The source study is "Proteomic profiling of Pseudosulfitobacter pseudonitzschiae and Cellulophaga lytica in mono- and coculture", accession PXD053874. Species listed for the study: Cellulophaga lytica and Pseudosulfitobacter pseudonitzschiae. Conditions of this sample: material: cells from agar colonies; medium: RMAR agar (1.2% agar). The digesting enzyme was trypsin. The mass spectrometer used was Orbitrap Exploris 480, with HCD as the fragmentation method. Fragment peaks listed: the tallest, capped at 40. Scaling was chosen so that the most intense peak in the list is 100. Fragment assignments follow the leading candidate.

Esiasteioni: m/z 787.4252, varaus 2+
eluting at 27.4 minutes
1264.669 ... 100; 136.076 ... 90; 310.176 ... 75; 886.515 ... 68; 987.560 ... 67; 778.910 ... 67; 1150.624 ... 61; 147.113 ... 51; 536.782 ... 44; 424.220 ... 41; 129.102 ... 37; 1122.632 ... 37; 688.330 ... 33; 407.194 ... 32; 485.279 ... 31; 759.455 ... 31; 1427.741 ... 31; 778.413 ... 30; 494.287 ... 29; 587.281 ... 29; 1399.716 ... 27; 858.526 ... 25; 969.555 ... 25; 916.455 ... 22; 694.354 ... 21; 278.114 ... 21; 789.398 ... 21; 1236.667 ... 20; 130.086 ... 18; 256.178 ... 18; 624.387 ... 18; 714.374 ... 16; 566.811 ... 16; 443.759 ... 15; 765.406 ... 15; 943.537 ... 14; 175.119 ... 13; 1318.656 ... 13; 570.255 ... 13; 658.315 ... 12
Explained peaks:
129.102 y1-H2O
130.086 y1-NH3
136.076 immonium Y
147.113 y1
256.178 b2
278.114 YN internal
310.176 y2
407.194 y3-NH3
424.220 y3
443.759 b8++
485.279 b9-H2O++
494.287 b9++
566.811 b10-H2O++
570.255 y4-NH3
587.281 y4
624.387 b6
688.330 y5
714.374 b12++
778.413 precursor-H2O++
778.910 precursor-NH3++
886.515 b8
969.555 b9-H2O
987.560 b9
1122.632 a10
1150.624 b10
1236.667 a11
1264.669 b11
1318.656 y11
1399.716 y12-H2O
1427.741 b12
Sequence: RVPLASYVTYNYK - 0.99
PTMs: none
Molecular formula: C74H112N18O20
Precursor mass error: +3.7 ppm
Matched intensity: 84%
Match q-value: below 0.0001
Source protein: Uncharacterized protein (Celly_3106, F0RDW8)
Residues: 53-65
Precursor neutral mass: 1572.836 Da